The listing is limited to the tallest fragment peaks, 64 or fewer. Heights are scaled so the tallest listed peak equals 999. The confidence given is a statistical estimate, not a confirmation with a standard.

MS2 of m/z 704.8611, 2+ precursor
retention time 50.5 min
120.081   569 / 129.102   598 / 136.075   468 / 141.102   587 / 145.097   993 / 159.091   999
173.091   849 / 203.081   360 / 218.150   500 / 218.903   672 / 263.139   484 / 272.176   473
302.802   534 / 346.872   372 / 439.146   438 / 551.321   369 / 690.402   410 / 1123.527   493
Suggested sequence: TAIWEQEGYLAK (fairly confident, 90%)
Elemental formula: C65H97N15O20; Error: +3.0 ppm; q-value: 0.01; Neutral mass: 1407.708 Da; Stretches of unproven order: T1-A2, W4-E7, G8-L10, A11-K12
Ion assignments:
| m/z | ion |
|---|---|
| 218.15 | y2 |
| 551.32 | y5 |
| 1123.53 | y9 |
| 173.09 | b2 |
| 129.10 | y1-H2O |
| 145.10 | a2 |
| 136.08 | imm(Y) |
| 159.09 | imm(W) |

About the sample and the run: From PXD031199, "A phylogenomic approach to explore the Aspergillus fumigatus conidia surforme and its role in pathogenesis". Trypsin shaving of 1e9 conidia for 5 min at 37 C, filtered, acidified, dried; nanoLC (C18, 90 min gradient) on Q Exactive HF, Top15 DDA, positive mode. The sample: material: conidial surface peptides (trypsin shaving); medium: potato dextrose agar. Proteolysis was carried out with trypsin. Instrument used: Q Exactive HF.